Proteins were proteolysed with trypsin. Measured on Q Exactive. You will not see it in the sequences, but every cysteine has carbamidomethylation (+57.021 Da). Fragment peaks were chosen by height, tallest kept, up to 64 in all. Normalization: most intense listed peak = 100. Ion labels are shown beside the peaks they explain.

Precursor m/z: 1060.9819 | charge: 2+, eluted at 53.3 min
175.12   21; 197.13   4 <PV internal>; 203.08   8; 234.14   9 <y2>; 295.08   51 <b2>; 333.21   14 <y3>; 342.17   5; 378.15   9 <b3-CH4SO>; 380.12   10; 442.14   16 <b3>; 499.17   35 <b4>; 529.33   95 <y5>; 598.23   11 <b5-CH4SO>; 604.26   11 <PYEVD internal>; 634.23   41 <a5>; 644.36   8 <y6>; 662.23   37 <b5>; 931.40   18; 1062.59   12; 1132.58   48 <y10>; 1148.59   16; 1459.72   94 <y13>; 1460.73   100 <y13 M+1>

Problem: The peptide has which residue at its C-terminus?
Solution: Lysine, i.e. K.

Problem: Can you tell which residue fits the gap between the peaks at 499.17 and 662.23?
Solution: It works out to 163.06, which fits tyrosine (Y) (residue mass 163.06).

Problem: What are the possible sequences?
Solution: M[+15.9949]M[+15.9949]FGYPTEPYEVDPVVSK, secure

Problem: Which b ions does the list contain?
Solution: b2, b3, b4 and b5.

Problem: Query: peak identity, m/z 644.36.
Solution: The signal at m/z 644.36 corresponds to y6, namely the last 6 residues (DPVVSK), charge 1+.

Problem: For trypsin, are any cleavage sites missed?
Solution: There are none.